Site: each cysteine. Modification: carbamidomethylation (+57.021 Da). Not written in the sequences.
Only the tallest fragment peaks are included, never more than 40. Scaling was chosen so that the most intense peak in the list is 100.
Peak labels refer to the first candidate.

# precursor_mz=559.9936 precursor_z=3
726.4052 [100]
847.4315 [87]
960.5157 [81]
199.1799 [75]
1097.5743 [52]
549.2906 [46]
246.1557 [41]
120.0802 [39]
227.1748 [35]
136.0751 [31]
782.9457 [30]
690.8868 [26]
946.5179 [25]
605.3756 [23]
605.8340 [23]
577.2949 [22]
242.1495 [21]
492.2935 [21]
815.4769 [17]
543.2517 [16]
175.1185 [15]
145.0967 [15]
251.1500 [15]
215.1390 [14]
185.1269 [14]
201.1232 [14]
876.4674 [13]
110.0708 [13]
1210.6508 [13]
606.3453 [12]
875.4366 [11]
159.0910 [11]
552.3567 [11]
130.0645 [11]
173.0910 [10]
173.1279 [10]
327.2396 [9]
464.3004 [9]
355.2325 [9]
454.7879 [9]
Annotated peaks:
m/z 110.0708: Imm-H
m/z 120.0802: Imm-F
m/z 185.1269: y1
m/z 199.1799: a2
m/z 227.1748: b2
m/z 242.1495: internal LAG
m/z 251.1500: internal LH
m/z 327.2396: a4
m/z 355.2325: b4
m/z 549.2906: y10^2
m/z 577.2949: y5
m/z 605.8340: y11^2
m/z 690.8868: y13^2
m/z 726.4052: y14^2
m/z 782.9457: y15^2
m/z 847.4315: y8
m/z 960.5157: y9
m/z 1097.5743: y10
m/z 1210.6508: y11
Top candidate: ILAGILHLGNVGFTSR(+10) - 99%
Molecular formula: C70[13C]6H126N18[15N]4O20; Precursor error: -0.7 ppm; Intensity explained: 68%; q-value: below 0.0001; Source protein: Unconventional myosin-Va (MYO5A, Q9Y4I1)

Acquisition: Species sampled: Homo sapiens. The sample: strain: PC-3; material: cells; extract: streptavidin pull-down of APEX-biotinylated proteins; silac mix: light empty-vector APEX control and heavy APEX-G3BP1. Enzymatic digestion was performed using trypsin. The instrument in this experiment was Orbitrap Fusion Lumos; ions were fragmented by HCD.